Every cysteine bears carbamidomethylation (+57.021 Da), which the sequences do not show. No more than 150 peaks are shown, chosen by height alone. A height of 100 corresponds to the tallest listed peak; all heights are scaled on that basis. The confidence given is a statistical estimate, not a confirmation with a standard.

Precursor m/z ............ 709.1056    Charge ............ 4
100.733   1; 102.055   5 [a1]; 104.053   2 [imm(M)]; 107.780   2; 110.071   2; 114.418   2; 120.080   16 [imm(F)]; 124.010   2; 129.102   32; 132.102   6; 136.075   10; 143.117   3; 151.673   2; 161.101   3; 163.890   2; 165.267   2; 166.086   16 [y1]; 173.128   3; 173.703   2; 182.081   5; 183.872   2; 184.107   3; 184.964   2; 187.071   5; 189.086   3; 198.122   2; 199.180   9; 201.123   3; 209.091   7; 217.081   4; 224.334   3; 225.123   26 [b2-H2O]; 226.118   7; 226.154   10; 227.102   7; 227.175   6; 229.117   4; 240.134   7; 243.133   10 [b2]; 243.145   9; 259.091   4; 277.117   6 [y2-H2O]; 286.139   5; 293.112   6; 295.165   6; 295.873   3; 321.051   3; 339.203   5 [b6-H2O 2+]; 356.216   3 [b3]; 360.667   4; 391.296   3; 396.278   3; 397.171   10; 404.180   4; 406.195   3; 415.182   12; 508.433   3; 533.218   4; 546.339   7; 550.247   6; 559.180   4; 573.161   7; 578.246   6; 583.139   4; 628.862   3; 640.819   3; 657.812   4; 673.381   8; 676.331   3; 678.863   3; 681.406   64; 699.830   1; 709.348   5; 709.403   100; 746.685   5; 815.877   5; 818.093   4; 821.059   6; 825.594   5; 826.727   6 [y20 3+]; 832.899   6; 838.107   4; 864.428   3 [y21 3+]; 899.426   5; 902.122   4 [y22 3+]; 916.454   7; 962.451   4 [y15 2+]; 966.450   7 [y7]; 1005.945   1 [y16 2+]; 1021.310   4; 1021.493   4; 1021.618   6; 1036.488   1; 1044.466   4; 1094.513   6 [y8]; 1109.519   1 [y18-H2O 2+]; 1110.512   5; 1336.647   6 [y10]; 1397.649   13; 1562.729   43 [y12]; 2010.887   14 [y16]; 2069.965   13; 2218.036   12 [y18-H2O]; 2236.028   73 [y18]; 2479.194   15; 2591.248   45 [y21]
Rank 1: [Acetyl]-SLLNKPKSEMTPEELQKREEEEF (0.99)
Formula: C122H197N31O44S
Theoretical neutral mass: 2832.3851 Da
Precursor error: +2.9 ppm
Measured neutral mass: 2832.393 Da
Residues whose order the peaks leave open: N4-K5, P6-K7, E9-T11, P12-E13, E14-L15, K17-E22

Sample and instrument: Sample details: organism: Homo sapiens infected with Mycobacterium bovis BCG; strain: THP-1; material: macrophage-like cells (PMA-differentiated); treatment: infection with BCG-GFP; extract: HLA class I-bound peptides (W6/32 immunoprecipitation); fraction: pooled odd HPLC fractions. Prep note: protease digestion skipped. The instrument in this experiment was Orbitrap Fusion Lumos.